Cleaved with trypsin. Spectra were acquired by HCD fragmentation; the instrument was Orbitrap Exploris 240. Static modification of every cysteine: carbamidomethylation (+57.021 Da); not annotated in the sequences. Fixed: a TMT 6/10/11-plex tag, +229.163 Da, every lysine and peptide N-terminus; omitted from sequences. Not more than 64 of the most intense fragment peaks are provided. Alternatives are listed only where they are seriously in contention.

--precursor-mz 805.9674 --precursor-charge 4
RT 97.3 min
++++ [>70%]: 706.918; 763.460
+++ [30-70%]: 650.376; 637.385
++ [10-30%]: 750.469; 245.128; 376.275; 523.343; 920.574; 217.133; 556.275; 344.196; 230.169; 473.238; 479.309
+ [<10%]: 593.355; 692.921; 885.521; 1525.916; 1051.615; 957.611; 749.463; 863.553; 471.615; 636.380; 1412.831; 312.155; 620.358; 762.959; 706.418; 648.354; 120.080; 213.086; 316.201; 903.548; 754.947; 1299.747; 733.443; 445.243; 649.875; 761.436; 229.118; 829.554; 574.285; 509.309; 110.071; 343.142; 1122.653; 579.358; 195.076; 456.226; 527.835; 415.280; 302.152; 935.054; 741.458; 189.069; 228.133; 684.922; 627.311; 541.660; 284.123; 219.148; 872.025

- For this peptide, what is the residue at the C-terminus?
  It is lysine (K).

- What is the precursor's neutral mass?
  Applying (m/z − 1.00728) × 4 yields 3219.840 Da.

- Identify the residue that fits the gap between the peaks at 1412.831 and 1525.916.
  The two peaks differ by 113.085; this matches leucine or isoleucine (L/I), residue mass 113.084.

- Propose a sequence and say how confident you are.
  KLEQPMNLIPFVETAMGLLNFK
Confidence in the match: 99%

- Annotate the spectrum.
  706.918 (b8++); 763.460 (b9++); 650.376 (b7++); 637.385 (y3+); 750.469 (y4+); 245.128 (PF internal); 376.275 (y1+); 523.343 (y2+); 920.574 (y6+); 217.133 (PF-CO internal); 344.196 (PFV internal); 230.169 (intact tag); 473.238 (PFVE internal); 479.309 (b4++); 593.355 (b6++); 885.521 (b11++); 1525.916 (b9+); 1051.615 (y7+); 957.611 (b4+); 863.553 (y5+); 1412.831 (b8+); 620.358 (y3-NH3+); 120.080 (immonium F); 903.548 (y6-NH3+); 754.947 (b9-NH3++); 1299.747 (b7+); 733.443 (y4-NH3+); 229.118 (VE internal); 829.554 (b3+); 574.285 (PFVET internal); 343.142 (PMN internal); 1122.653 (y8+); 456.226 (PMNL internal); 527.835 (b5++); 415.280 (b3++); 302.152 (MGL internal); 935.054 (b12++); 189.069 (MG internal); 228.133 (NL internal)

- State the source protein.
  Citramalyl-CoA lyase, mitochondrial (Clybl, Q8R4N0), residues 157 to 178.

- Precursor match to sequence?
  Calculation gives m/z 805.9666, hence an error of +1.0 ppm.